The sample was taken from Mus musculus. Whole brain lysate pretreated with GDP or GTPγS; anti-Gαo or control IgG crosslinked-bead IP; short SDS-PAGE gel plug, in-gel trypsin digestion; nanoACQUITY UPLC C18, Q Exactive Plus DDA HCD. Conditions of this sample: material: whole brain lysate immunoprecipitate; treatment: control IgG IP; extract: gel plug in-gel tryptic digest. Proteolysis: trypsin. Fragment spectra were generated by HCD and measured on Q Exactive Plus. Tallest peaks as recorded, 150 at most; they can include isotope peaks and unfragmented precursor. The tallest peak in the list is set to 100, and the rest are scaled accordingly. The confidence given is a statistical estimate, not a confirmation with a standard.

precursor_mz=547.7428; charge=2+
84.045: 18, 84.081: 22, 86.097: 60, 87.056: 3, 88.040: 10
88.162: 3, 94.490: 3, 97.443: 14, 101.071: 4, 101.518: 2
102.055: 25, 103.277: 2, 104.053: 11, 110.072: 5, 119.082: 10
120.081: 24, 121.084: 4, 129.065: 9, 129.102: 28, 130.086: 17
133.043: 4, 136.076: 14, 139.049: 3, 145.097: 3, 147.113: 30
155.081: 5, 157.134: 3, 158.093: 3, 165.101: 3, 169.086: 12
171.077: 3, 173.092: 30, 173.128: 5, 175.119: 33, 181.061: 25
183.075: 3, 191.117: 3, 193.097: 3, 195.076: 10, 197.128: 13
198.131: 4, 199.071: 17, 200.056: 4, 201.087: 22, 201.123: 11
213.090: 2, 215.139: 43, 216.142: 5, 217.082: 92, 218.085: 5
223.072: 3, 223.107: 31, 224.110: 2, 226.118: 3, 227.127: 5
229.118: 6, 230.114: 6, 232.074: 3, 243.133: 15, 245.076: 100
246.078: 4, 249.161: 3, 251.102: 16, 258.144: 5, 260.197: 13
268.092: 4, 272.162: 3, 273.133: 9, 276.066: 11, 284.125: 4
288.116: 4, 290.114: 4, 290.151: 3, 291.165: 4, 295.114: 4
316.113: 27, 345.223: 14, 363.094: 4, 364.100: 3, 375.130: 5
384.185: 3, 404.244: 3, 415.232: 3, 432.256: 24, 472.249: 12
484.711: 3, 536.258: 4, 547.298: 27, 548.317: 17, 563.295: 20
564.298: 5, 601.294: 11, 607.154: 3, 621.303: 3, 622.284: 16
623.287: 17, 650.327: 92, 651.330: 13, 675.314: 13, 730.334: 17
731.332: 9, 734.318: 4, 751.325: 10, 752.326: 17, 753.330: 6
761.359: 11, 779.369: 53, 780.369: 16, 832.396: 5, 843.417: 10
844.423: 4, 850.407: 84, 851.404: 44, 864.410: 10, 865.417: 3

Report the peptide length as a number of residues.
Number of residues: 10.

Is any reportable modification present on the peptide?
No modifications to list.

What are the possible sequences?
DEAESMSGLR
Confidence: firm
Competing matches: none close

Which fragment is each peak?
245.076 = b2, 217.082 = a2, 650.327 = y6, 850.407 = y8, 86.097 = Imm-L/I, 779.369 = y7, 851.404 = y8 13C, 175.119 = y1, 173.092 = EA-CO internal, 316.113 = b3, 102.055 = Imm-E, 432.256 = y4, 201.087 = EA internal, 563.295 = y5, 84.045 = Imm-E-H2O, 780.369 = y7 13C, 345.223 = y3, 651.330 = y6 13C, 761.359 = y7-H2O, 104.053 = Imm-M, 88.040 = a1, 258.144 = SGL internal, 832.396 = y8-H2O, 218.085 = a2 13C, 564.298 = y5 13C, 288.116 = a3, 246.078 = b2 13C, 183.075 = EA-H2O internal, 415.232 = y4-NH3, 158.093 = y1-NH3

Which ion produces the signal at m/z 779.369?
Ion: y7. m/z: 779.369. Corresponds to the last 7 residues (ESMSGLR), charge 1+.

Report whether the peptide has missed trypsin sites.
No missed cleavages.

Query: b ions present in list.
b2 and b3.

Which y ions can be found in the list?
y1, y3, y4, y5, y6, y7 and y8.